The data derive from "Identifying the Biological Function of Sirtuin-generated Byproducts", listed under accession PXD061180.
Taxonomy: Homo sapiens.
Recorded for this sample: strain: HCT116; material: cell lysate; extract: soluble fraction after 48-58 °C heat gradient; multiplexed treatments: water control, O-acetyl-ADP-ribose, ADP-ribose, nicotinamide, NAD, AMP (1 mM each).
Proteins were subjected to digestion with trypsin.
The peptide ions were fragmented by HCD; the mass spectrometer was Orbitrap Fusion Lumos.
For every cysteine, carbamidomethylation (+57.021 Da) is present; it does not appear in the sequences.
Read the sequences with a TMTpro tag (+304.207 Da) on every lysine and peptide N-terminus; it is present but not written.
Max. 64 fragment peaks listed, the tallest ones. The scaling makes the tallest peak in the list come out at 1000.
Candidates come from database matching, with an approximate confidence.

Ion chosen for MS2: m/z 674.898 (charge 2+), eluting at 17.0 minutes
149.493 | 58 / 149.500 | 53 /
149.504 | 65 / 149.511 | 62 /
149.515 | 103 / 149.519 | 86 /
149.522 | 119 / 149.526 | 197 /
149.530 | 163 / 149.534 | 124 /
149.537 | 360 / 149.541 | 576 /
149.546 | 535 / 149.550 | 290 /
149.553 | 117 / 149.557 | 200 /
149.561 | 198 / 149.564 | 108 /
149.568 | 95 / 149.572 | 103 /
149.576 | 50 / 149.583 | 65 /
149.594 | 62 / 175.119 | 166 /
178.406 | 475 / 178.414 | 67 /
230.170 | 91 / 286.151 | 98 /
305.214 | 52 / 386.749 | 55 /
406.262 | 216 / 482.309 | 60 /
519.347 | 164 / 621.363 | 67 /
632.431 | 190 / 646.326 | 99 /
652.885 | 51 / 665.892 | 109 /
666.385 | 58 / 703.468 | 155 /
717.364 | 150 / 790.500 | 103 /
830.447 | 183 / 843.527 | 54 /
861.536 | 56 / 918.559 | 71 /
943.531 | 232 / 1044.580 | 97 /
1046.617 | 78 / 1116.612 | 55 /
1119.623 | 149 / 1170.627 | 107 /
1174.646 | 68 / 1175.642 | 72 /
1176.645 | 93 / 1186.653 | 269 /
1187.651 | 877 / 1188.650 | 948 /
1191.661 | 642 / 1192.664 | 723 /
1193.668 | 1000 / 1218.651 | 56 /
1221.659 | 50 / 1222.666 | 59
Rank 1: TILASAGQQR (high, 99%)
Mods: only the fixed ones
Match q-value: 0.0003
Source protein: COP9 signalosome complex subunit 4 (COPS4, Q9BT78)
Organism: Homo sapiens
Precursor neutral mass: 1347.781 Da
Specificity: one end was not made by the enzyme
Order taken from the database: none
Interpreted peaks: 175.119 -> y1; 286.151 -> y2-NH3; 305.214 -> whole tag; 406.262 -> b1; 519.347 -> b2; 632.431 -> b3; 646.326 -> y6; 665.892 -> prec-H2O 2+; 666.385 -> prec-NH3 2+; 703.468 -> b4; 717.364 -> y7; 790.500 -> b5; 830.447 -> y8; 843.527 -> b6-H2O; 861.536 -> b6; 918.559 -> b7; 943.531 -> y9; 1046.617 -> b8